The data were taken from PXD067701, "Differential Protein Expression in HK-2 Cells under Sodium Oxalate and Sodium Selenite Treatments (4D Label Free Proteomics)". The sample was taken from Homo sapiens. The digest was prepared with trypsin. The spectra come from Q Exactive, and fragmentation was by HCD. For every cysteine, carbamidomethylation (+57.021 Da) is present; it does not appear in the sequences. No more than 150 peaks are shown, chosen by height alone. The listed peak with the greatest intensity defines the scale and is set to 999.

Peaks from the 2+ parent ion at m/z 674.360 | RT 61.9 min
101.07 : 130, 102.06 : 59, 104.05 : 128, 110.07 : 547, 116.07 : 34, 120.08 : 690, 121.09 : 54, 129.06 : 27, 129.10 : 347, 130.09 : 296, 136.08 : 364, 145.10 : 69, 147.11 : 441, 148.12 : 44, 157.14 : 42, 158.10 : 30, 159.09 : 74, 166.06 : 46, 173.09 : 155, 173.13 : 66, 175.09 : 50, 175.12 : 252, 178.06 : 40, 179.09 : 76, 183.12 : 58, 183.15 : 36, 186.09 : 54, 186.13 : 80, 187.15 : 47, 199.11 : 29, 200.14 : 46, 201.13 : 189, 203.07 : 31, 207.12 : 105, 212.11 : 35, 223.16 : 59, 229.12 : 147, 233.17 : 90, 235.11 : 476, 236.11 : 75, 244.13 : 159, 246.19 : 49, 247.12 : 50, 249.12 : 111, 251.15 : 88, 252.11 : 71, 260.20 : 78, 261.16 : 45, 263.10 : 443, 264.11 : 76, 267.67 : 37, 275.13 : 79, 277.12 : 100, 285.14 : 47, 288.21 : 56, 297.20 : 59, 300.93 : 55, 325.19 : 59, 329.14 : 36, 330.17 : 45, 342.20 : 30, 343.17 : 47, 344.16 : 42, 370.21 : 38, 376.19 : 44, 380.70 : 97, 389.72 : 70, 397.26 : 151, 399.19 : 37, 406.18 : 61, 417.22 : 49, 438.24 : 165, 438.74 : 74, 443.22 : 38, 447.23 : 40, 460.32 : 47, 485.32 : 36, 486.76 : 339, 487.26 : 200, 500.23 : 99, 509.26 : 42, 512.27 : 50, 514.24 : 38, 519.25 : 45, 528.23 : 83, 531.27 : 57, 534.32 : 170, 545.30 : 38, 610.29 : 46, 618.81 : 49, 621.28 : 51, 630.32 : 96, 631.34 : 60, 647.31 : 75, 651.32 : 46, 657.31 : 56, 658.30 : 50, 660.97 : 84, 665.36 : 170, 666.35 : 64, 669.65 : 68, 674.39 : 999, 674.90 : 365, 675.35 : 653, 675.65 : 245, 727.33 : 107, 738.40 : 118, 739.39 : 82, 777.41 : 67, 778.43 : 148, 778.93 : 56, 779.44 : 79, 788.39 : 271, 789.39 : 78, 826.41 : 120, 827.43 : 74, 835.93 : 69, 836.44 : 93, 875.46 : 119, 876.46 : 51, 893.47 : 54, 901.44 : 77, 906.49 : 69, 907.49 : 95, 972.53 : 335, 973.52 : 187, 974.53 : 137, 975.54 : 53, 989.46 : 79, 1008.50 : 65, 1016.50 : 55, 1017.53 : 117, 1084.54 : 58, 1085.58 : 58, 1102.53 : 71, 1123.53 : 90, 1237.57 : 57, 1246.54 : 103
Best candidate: DFLPHYDTLVK
Reliability: very strong, 99%
Mods: none | Formula: C64H94N14O18 | Monoisotopic mass: 1346.6871 Da | Intensity explained: 39% | Backbone bonds with an ion: 8 of 10 | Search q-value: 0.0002 | Protein: Structural maintenance of chromosomes flexible hinge domain-containing protein 1 (SMCHD1, A6NHR9) | Order not shown by the fragments: D1-F2, Y6-D7
Explained peaks: immonium F 120.08; immonium H 110.07; a2 235.11; b2 263.10; y1 147.11; immonium Y 136.08; y1-H2O 129.10; y8++ 486.76; y8 972.53; y1-NH3 130.09; y8++ 13C 487.26; y8 13C 973.52; precursor-H2O++ 665.36; y7++ 438.24; y8 13C2 974.53; y7 875.46; y6 738.40; b8 989.46; b2 13C 264.11; a2 13C 236.11; y7++ 13C 438.74; b9 1102.53; y9 1085.58; immonium F 13C 121.09; y8 13C3 975.54; y7 13C 876.46; y2 246.19; y4 460.32; b5 610.29; int. DTL 330.17; b3 376.19; y1 13C 148.12